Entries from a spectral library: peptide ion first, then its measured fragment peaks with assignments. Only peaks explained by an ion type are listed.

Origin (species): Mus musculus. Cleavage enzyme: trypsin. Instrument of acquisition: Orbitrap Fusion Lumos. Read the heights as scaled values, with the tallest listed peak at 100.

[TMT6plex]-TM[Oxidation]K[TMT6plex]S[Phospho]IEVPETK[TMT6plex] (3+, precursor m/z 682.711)
```text
{230.1701, 20} <intact tag>
{303.2230, 5} <a1>
{331.2179, 4} <b1>
{352.2131, 12} <y4++>
{376.2757, 10} <y1>
{452.7699, 17} <b4-H3PO4++>
{477.3222, 18} <y2>
{509.3120, 9} <b5-H3PO4++>
{573.8332, 22} <b6-H3PO4++>
{606.3660, 9} <y3>
{622.8217, 10} <b6++>
{623.3677, 16} <b7-H3PO4++>
{650.0511, 100} <parent-H3PO4+++>
{661.3773, 40} <parent-CH4SO+++>
{672.3560, 6} <b7++>
{676.7063, 5} <parent-H2O+++>
{703.4186, 92} <y4>
{735.9504, 5} <y9-H3PO4++>
{802.4870, 18} <y5>
{913.5128, 5} <y6-H2O>
{931.5292, 11} <y6>
{1044.6129, 9} <y7>
```
Chance of being right: 0.98

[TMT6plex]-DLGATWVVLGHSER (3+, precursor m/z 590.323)
```text
{110.0713, 65} <imm(H)>
{159.0916, 81} <imm(W)>
{175.1189, 15} <y1>
{230.1702, 34} <intact tag>
{264.6297, 11} <y4++>
{293.1404, 11} <y5++>
{345.1971, 6} <b1>
{349.6825, 8} <y6++>
{391.1935, 10} <y3>
{399.2166, 6} <y7++>
{458.2813, 6} <b2>
{515.3027, 14} <b3>
{528.2522, 16} <y4>
{558.3442, 7} <a4>
{585.2737, 80} <y5>
{586.3394, 40} <b4>
{659.3924, 9} <a5>
{669.3763, 39} <b5-H2O>
{687.3871, 100} <b5>
{698.3576, 75} <y6>
{712.8919, 7} <y13++>
{713.3946, 9} <y13++ iso1>
{797.4255, 83} <y7>
{845.4712, 14} <a6>
{855.4570, 14} <b6-H2O>
{873.4659, 57} <b6>
{896.4935, 31} <y8>
{972.5341, 34} <b7>
{1071.6017, 10} <b8>
{1082.5743, 9} <y9>
```
Chance of being right: 0.99

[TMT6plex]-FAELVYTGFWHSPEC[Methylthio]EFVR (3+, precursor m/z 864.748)
```text
{110.0713, 60} <imm(H)>
{120.0807, 37} <imm(F)>
{136.0756, 32} <imm(Y)>
{159.0916, 55} <imm(W)>
{175.1188, 18} <y1>
{199.1077, 5} <int PE-CO>
{225.0982, 16} <int HS>
{227.1025, 6} <int PE>
{230.1701, 39} <intact tag>
{296.1508, 5} <int WH-CO>
{324.1460, 10} <int WH>
{377.2386, 13} <b1>
{421.2563, 9} <y3>
{448.2762, 7} <b2>
{505.1428, 7} <int PEC[Methylthio]E>
{549.3243, 6} <a3>
{566.2394, 13} <y9-H2O++>
{577.3187, 51} <b3>
{652.2100, 5} <int PEC[Methylthio]EF>
{662.4081, 9} <a4>
{690.4028, 79} <b4>
{699.2963, 16} <y5>
{761.4756, 6} <a5>
{789.4714, 100} <b5>
{790.9092, 5} <b11++>
{834.4199, 5} <b12++>
{834.9252, 6} <b12++ iso1>
{925.3904, 89} <y7>
{952.5336, 31} <b6>
{994.4075, 5} <y8-H2O>
{1012.4222, 77} <y8>
{1053.5802, 13} <b7>
{1092.5886, 15} <b8-H2O>
{1110.6022, 31} <b8>
{1131.4675, 5} <y9-H2O>
{1149.4824, 38} <y9>
{1229.6763, 13} <a9>
{1257.6713, 28} <b9>
{1335.5571, 7} <y10>
{1336.5605, 10} <y10 iso1>
```
Chance of being right: 0.99

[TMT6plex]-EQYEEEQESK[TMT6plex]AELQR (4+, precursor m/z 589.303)
```text
{101.0709, 4} <imm(Q)>
{102.0549, 25} <imm(E)>
{136.0756, 49} <imm(Y)>
{175.1189, 16} <y1>
{230.1701, 23} <intact tag>
{231.0975, 4} <int EE-CO>
{240.0978, 9} <int EQ-H2O>
{241.0818, 22} <int EE-H2O>
{258.1085, 4} <int EQ>
{259.0924, 10} <int EE>
{286.1509, 6} <y2-NH3>
{293.1131, 4} <int YE>
{303.1774, 5} <y2>
{331.2179, 5} <a1>
{359.2128, 24} <b1>
{416.2616, 20} <y3>
{427.2867, 6} <int SK[TMT6plex]-H2O>
{445.2972, 3} <int SK[TMT6plex]>
{459.2766, 11} <a2>
{487.2713, 100} <b2>
{487.3019, 12} <y6++>
{530.8192, 55} <y7++>
{545.3041, 9} <y4>
{586.3353, 8} <y8-H2O++>
{595.3404, 55} <y8++>
{616.3411, 20} <y5>
{622.3397, 23} <a3>
{633.3079, 7} <b3-NH3>
{645.3769, 5} <int ESK[TMT6plex]A>
{650.3344, 68} <b3>
{650.8574, 27} <y9-NH3++>
{659.3697, 57} <y9++>
{714.8856, 14} <y10-H2O++>
{723.8908, 34} <y10++>
{751.3821, 12} <a4>
{779.3772, 54} <b4>
{779.9050, 14} <y11-NH3++>
{788.4120, 35} <y11++>
{843.9274, 4} <y12-H2O++>
{844.4278, 6} <y12-NH3++>
{852.9330, 7} <y12++>
{880.4238, 9} <a5>
{908.4188, 44} <b5>
{1037.4615, 12} <b6>
```
Chance of being right: 0.99

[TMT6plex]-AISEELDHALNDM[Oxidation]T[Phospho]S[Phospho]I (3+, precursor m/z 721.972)
```text
{102.0549, 13} <imm(E)>
{110.0712, 18} <imm(H)>
{201.1232, 22} <y2-H3PO4>
{230.1701, 14} <intact tag>
{414.2913, 10} <b2>
{562.7930, 49} <b8++>
{598.3115, 58} <b9++>
{630.3658, 17} <b4>
{654.8533, 26} <b10++>
{711.8751, 25} <b11++>
{759.4082, 32} <b5>
{760.8768, 9} <b12-NH3++>
{769.3882, 100} <b12++>
{842.9062, 20} <b13++>
{872.4927, 9} <b6>
{987.5190, 65} <b7>
```
Chance of being right: 0.90

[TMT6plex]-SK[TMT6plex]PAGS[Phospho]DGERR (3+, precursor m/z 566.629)
```text
{112.0869, 2} <imm(R-NH3)>
{157.1084, 2} <y1-H2O>
{175.1189, 20} <y1>
{230.1702, 8} <intact tag>
{259.1457, 4} <y4++>
{313.2096, 1} <y2-H2O>
{317.2022, 2} <b1>
{331.2201, 3} <y2>
{337.7338, 7} <b2++>
{343.1726, 1} <int GER>
{421.7789, 2} <b4++>
{450.2894, 3} <b5++>
{484.8002, 5} <b6-H3PO4++>
{499.2734, 2} <y4-H2O>
{500.2574, 1} <y4-NH3>
{517.2842, 7} <y4>
{533.9710, 100} <parent-H3PO4+++>
{542.3137, 17} <b7-H3PO4++>
{560.6271, 3} <parent-H2O+++>
{591.3024, 2} <b7++>
{635.3453, 5} <b9-H3PO4++>
{674.4604, 2} <b2>
{713.3933, 12} <b10-H3PO4++>
{926.4431, 1} <y9-H3PO4>
{1083.6189, 3} <b7-H3PO4>
```
Chance of being right: 0.99